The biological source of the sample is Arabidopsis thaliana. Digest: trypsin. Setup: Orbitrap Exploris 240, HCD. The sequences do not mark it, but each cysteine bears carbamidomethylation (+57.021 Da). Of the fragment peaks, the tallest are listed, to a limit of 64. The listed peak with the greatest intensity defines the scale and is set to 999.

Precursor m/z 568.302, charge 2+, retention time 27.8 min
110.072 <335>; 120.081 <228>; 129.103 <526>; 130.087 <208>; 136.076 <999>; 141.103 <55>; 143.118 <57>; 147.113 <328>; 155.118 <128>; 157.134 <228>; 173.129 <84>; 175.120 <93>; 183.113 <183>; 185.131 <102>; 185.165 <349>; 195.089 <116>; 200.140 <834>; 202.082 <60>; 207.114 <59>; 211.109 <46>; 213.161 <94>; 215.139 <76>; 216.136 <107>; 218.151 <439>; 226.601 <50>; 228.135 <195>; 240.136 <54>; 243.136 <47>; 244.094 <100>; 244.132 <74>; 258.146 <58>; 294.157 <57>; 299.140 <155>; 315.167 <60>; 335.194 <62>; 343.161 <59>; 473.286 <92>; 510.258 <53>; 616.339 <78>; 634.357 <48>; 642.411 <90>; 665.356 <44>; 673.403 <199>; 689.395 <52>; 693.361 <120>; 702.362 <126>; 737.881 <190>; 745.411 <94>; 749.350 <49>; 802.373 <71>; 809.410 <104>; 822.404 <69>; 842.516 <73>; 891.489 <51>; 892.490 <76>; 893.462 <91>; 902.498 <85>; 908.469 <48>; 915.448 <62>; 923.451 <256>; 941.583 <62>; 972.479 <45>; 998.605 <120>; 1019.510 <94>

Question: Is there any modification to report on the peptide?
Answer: None to report.

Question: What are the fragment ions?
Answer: 147.113 [y1 +K], 218.151 [y2 +A], 693.361 [y6], 822.404 [y7 +E], 923.451 [y8 +T], 213.161 [b2 +VL], 129.103 [y1-H2O], 130.087 [y1-NH3], 200.140 [y2-H2O], 1019.510 [y9-NH3], 510.258 [y9-NH3²⁺], 972.479 [b9-NH3], 185.165 [a2], 120.081 [imm(F)]

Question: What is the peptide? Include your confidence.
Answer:
  VLTEFQEAAK: almost certain, 99%
Apparently also in the isolation window: HGVSIPTVAVR (2+), giving 175.120 [y1], 195.089 [b2], 294.157 [b3], 842.516 [y8], 941.583 [y9], 998.605 [y10]